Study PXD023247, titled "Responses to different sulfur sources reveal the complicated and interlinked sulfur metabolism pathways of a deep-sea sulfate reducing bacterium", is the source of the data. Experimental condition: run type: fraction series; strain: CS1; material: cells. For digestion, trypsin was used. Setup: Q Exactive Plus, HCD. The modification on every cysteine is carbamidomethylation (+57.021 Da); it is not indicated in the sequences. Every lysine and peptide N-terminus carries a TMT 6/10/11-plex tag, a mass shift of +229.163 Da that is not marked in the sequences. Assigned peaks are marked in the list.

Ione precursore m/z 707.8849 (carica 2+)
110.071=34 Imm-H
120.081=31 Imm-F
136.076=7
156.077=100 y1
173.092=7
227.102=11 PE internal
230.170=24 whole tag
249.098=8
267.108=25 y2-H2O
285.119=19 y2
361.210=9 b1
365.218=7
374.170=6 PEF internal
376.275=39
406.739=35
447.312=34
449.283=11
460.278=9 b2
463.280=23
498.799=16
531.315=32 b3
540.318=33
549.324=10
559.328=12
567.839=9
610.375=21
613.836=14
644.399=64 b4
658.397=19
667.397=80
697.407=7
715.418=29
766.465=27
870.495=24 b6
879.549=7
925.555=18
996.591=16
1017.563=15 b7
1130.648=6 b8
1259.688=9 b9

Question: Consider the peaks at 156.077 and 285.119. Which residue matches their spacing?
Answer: A difference of 129.042 is observed; it matches glutamate (E), residue mass 129.043.

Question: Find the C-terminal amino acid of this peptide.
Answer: Histidine (H).

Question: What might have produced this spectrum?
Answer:
1. MVALPEFLEH - 99%

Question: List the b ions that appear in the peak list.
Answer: b1, b2, b3, b4, b6, b7, b8 and b9.

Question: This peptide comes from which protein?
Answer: ABC transporter ATP-binding protein (DQK91_04925, A0A6P1ZK92), residues 642 to 651.

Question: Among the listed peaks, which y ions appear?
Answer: y1 and y2.

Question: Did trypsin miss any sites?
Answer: No missed sites.